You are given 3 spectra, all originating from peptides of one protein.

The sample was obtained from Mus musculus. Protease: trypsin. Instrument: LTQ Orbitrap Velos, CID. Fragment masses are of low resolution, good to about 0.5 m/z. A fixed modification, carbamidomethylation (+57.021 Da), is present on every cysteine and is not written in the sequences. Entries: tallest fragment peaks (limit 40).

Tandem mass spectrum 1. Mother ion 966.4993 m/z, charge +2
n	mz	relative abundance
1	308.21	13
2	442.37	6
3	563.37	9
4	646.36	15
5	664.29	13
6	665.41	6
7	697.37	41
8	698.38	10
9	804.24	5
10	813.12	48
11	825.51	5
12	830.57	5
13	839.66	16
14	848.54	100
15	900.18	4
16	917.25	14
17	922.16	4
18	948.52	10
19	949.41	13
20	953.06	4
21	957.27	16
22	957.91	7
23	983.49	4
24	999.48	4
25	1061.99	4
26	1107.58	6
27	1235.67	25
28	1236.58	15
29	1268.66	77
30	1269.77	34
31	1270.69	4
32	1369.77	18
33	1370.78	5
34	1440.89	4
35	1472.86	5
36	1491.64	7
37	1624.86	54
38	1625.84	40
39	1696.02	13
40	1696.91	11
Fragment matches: 308.21 = b3+, 442.37 = y4+, 563.37 = b6+, 646.36 = b7-H2O+, 664.29 = b7+, 665.41 = b7+ isotope, 697.37 = y7+, 698.38 = y7+ isotope, 813.12 = y17++, 825.51 = y8+, 830.57 = b9-H2O+, 839.66 = y18-H2O++, 848.54 = b9+ or y18++, 917.25 = y19++, 949.41 = b10+, 957.27 = precursor-H2O++, 983.49 = y10+, 1107.58 = b12+, 1235.67 = b13+, 1236.58 = b13+ isotope, 1268.66 = y13+, 1269.77 = y13+ isotope, 1369.77 = y14+, 1370.78 = y14+ isotope, 1440.89 = y15+, 1472.86 = b16-H2O+, 1624.86 = y17+, 1625.84 = y17+ isotope, 1696.02 = y18+, 1696.91 = y18+ isotope
Proposed peptide: VHAPSATPSTSAQPASPVAR
How sure: near certain

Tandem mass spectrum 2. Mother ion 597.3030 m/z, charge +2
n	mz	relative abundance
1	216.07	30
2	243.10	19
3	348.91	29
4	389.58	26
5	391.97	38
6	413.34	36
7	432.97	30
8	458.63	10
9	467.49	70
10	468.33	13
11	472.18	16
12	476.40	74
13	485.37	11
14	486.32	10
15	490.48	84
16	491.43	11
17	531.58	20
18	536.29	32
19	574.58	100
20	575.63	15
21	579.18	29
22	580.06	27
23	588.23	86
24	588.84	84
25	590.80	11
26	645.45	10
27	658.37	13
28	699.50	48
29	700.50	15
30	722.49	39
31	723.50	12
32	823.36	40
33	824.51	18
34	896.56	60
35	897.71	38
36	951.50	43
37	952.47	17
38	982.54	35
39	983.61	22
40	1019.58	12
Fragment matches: 243.10 = b2+, 472.18 = b4+, 476.40 = y7++, 536.29 = y4+, 588.23 = precursor-H2O++, 658.37 = b5+, 722.49 = y5+, 723.50 = y5+ isotope, 823.36 = y6+, 824.51 = y6+ isotope, 951.50 = y7+, 952.47 = y7+ isotope, 1019.58 = b8+
Proposed peptide: LEQTWM[Oxidation]TLR
How sure: near certain

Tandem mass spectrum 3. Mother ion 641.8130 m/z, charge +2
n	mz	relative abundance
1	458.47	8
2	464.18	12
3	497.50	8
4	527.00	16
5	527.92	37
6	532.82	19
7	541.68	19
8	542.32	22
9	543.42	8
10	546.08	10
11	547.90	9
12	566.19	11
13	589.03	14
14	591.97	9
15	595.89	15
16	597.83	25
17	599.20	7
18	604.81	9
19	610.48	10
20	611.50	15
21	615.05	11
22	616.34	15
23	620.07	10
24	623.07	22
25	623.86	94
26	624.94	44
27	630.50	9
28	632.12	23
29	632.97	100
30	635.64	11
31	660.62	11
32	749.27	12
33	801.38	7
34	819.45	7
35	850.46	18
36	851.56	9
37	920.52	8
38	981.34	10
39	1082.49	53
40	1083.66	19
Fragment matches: 464.18 = y4+, 541.68 = y10++, 616.34 = y6-H2O+, 632.97 = precursor-H2O++, 749.27 = y7+, 801.38 = b8-H2O+, 819.45 = b8+, 850.46 = y8+, 851.56 = y8+ isotope, 920.52 = b9+, 981.34 = y9+, 1082.49 = y10+, 1083.66 = y10+ isotope
Proposed peptide: SITMTDGLTTDK
How sure: near certain

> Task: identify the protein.
SH2 domain-containing protein 3C (Sh2d3c, Q9QZS8).

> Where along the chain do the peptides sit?
SITMTDGLTTDK (354-365), VHAPSATPSTSAQPASPVAR (420-439), LEQTWMTLR (694-702).

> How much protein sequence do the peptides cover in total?
The peptides cover 41 of the 854 residues, i.e. 5%.